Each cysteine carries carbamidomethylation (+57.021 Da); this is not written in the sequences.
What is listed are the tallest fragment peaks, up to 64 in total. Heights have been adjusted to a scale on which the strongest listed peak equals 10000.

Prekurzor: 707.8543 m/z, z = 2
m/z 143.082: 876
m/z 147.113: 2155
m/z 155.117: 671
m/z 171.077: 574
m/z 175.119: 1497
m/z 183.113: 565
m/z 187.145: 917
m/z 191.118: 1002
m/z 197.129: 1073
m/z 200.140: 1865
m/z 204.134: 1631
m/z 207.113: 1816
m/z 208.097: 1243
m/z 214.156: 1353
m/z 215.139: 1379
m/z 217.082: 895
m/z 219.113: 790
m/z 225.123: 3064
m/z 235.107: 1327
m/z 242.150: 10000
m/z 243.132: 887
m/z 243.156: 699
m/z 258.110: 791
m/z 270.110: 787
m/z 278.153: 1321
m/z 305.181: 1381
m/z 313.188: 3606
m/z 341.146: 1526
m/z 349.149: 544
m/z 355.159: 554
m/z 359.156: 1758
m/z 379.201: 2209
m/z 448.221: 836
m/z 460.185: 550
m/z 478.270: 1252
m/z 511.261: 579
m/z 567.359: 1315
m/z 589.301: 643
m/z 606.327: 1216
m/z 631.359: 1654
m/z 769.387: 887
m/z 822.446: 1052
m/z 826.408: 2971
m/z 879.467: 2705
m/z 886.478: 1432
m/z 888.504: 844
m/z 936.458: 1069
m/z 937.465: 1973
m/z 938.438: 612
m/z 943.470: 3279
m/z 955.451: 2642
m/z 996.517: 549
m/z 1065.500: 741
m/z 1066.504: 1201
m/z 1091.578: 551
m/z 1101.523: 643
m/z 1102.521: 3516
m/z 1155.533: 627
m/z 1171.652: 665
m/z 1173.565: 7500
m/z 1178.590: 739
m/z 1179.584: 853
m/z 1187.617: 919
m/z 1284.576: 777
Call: LQAFQ[Deamidated]GYQVTMK, probability 0.99
Mods: deamidation on Q5 | Calculated mass: 1413.6962 Da | Share of listed intensity explained: 51% | Bond coverage: 10 of 11 | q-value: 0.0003 | Source protein: Ornithine transcarbamylase, mitochondrial (Otc, P00481) | Species: Rattus norvegicus
Peak assignments:
147.113  y1
191.118  internal AF-CO
214.156  a2
219.113  internal AF
225.123  b2-NH3
242.150  b2
278.153  y2
313.188  b3
349.149  internal GYQ
379.201  y3
448.221  internal GYQV
478.270  y4
589.301  b5
606.327  y5
769.387  y6
826.408  y7
938.438  y8-NH3
955.451  y8
1102.521  y9
1155.533  y10-H2O
1173.565  y10
1284.576  y11-NH3

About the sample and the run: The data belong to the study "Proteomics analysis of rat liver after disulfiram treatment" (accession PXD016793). Species sampled: Rattus norvegicus. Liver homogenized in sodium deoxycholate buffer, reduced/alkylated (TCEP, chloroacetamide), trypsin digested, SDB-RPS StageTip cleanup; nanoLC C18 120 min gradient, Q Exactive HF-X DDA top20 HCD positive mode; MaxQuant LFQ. Sample conditions: strain: Sprague-Dawley; material: liver; treatment: none (standard diet alone); dose: 0 mg/kg body weight; medium: standard diet; time: 12 weeks. The proteins had been digested by trypsin. The method of fragmentation was HCD.